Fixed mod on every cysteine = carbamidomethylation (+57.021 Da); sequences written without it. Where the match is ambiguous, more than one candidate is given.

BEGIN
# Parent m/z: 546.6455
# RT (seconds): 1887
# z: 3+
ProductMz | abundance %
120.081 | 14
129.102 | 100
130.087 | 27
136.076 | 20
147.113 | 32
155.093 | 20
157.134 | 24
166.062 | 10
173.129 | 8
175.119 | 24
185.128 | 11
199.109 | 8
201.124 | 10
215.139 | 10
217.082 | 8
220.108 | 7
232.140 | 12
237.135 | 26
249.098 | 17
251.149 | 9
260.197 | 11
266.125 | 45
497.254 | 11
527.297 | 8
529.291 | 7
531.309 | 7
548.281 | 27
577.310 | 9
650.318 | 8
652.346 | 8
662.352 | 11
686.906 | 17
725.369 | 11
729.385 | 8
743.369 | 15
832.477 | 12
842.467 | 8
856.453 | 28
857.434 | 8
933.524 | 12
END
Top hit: HQPTLKTDATTAIIK, high
Modifications: none; Error: -0.1 ppm; Precursor neutral mass: 1636.915 Da; Order not fixed by the main ion series: H1-Q2, P3-L5, D8-I13
Fragment assignments: 147.113 [y1] | 260.197 [y2] | 832.477 [y8] | 933.524 [y9] | 531.309 [y10^2] | 686.906 [y13^2] | 266.125 [b2] | 577.310 [b5] | 129.102 [y1-H2O] | 130.087 [y1-NH3] | 249.098 [b2-NH3]

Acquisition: The study covers Homo sapiens and Mus musculus. The digesting enzyme was trypsin. These are HCD spectra acquired on Q Exactive.